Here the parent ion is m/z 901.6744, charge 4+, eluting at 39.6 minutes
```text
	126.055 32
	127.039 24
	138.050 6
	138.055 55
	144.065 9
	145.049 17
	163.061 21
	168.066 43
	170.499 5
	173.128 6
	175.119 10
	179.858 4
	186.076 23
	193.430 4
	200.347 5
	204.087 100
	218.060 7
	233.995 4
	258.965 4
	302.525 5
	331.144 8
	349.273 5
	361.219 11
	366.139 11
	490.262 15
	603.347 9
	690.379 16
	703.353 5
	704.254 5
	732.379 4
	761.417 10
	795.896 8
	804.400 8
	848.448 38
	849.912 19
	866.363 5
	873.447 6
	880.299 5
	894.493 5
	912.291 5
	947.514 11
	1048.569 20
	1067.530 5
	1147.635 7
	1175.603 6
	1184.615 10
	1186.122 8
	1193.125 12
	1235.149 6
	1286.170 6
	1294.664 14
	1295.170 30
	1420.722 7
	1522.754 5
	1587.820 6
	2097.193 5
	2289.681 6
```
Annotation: 175.119 = y1 | 361.219 = y3 | 490.262 = y4 | 603.347 = y5 | 690.379 = y6 | 761.417 = y7 | 848.448 = y8 | 947.514 = y9 | 1048.569 = y10 | 1147.635 = y11 | 218.060 = b2 | 331.144 = b3 | 894.493 = b8 | 1587.820 = y15-NH3 | 1420.722 = b13-H2O | 138.055 = ox HexNAc fragment | 144.065 = ox HexNAc fragment | 168.066 = ox HexNAc-2H2O | 186.076 = ox HexNAc-H2O | 204.087 = ox HexNAc | 366.139 = ox HexHexNAc | 1193.125 = Y0 2+ | 1294.664 = Y1 2+ | 1295.170 = Y1 2+ 13C
What it could be:
1) GC[Carbamidomethyl]LLLSHLN[Glycan:HexNAc2Hex5]ETVTVSASLESVR picked at isotope +2, strong, 90%
Modified residues: carbamidomethylation on C2 and an N-glycan of composition HexNAc2Hex5 on N9 | Chemical formula: C147H249N31O70S | Calculated monoisotopic mass: 3600.6598 Da | Explained intensity: 64% | Bond coverage: 13 of 21 | From protein: Alpha-2-macroglobulin (A2M, Q7SIH1) | Location: 47-68 | Precursor neutral mass: 3602.668 Da (M+2 peak) | Order not fixed by the main ion series: G1-C2, L4-L8, N9-T11, S20-V21

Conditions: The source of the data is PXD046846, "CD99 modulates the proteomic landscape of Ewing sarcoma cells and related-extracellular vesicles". The sample comes from Homo sapiens. Sample conditions: strain: TC-71; material: extracellular vesicles from cell culture medium; health: Ewing sarcoma; medium: IMDM with 10% vesicle-depleted fetal bovine serum; time: 24 h conditioning; extract: RIPA lysate, tryptic digest. Protein digestion was performed with trypsin. Spectra were acquired on Q Exactive.